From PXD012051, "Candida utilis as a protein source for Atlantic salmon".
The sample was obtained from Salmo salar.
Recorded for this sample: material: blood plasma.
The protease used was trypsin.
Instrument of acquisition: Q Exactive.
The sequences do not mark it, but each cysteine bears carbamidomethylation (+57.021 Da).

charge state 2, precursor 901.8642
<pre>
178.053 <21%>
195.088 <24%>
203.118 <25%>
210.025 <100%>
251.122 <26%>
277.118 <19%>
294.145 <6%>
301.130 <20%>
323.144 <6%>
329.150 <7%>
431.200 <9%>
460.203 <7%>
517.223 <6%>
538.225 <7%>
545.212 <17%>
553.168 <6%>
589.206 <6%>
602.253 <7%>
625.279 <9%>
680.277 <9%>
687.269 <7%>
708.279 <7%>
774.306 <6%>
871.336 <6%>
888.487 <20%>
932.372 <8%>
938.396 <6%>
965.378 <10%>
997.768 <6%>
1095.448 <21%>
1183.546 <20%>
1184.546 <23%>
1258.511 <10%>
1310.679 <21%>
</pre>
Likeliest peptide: FMEHYYCFHGHQF [confident]
Chemical formula: C85H103N21O20S2 | Mass error: +0.5 ppm | Intensity explained: 32% | Source protein: Hemopexin (hpxa, A0A1S3PQV6) | Location: 207-219 | Termini: one end was not made by the enzyme | Residues whose order the peaks leave open: F1-H4, C7-F8, H9-G10, Q12-F13
Assignments:
y2: 294.145
y3: 431.200
y5: 625.279
y7: 932.372
y8: 1095.448
y9: 1258.511
b4: 545.212
b5: 708.279
b6: 871.336
y2-NH3: 277.118
a2: 251.122
a5: 680.277
int GHQ: 323.144
int HGHQ: 460.203